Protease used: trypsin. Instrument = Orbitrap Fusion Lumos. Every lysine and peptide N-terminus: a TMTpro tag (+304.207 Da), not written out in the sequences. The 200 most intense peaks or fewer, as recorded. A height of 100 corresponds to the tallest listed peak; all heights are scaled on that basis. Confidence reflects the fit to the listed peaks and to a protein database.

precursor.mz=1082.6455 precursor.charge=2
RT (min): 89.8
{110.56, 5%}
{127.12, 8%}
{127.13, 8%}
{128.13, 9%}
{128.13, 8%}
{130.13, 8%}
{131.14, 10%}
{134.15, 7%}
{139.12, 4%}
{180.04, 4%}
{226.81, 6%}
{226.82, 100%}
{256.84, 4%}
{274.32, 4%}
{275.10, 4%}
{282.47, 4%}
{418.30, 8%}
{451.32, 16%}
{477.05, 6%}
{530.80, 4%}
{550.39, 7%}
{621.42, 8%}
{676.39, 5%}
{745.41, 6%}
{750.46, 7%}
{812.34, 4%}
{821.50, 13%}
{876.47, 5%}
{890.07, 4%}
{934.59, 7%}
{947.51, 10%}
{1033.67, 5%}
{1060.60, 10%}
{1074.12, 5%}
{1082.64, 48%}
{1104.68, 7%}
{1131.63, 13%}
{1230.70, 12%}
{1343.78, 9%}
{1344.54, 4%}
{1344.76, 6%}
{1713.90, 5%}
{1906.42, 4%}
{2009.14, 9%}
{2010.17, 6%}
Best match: LGSNAEALAVIAEAVK [0.99]
PTMs: only the fixed ones
Theoretical neutral mass: 2163.2760 Da
Error: +0.2 ppm
Explained intensity: 57%
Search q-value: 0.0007
Neutral mass: 2163.276 Da
Cleavage: one end was not made by the enzyme
Residues the ladder does not order: G2-N4, A5-E6
Peak assignments:
m/z 127.12: tag reporter
m/z 127.13: tag reporter
m/z 128.13: tag reporter
m/z 128.13: tag reporter
m/z 130.13: tag reporter
m/z 131.14: tag reporter
m/z 134.15: tag reporter
m/z 418.30: b1
m/z 451.32: y1
m/z 550.39: y2
m/z 621.42: y3
m/z 676.39: b4
m/z 750.46: y4
m/z 821.50: y5
m/z 876.47: b6
m/z 934.59: y6
m/z 947.51: b7
m/z 1033.67: y7
m/z 1060.60: b8
m/z 1074.12: precursor-NH3(2+)
m/z 1082.64: precursor(2+)
m/z 1104.68: y8
m/z 1131.63: b9
m/z 1230.70: b10
m/z 1343.78: b11